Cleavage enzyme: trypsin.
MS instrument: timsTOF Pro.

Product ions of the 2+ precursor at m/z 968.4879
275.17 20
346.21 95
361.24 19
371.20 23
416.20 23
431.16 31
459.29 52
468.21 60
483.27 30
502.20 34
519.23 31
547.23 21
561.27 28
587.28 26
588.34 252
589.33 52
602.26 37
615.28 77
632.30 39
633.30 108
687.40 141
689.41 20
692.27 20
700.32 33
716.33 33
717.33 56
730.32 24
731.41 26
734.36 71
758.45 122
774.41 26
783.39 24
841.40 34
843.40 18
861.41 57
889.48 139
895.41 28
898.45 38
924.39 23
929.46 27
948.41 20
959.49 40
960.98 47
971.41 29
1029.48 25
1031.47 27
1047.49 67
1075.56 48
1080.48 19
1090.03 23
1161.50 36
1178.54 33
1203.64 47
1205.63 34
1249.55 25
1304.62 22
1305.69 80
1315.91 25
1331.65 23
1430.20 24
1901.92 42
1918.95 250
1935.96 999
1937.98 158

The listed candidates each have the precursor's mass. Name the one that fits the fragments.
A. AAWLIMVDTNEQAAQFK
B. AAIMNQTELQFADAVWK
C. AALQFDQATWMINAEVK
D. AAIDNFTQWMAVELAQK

AAIDNFTQWMAVELAQK, option D.

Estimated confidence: confident
Fragment matches: 275.17 (y2), 346.21 (y3), 459.29 (y4), 588.34 (y5), 687.40 (y6), 758.45 (y7), 889.48 (y8), 1075.56 (y9), 1203.64 (y10), 783.39 (y13(2+)), 371.20 (b4), 632.30 (b6), 861.41 (b8), 1047.49 (b9), 1178.54 (b10), 1249.55 (b11), 468.21 (b5-17), 615.28 (b6-17), 716.33 (b7-17), 843.40 (b8-18), 1029.48 (b9-18), 1161.50 (b10-17), 959.49 (precursor-18(2+)), 1935.96 (precursor), 416.20 (int TQW), 547.23 (int TQWM)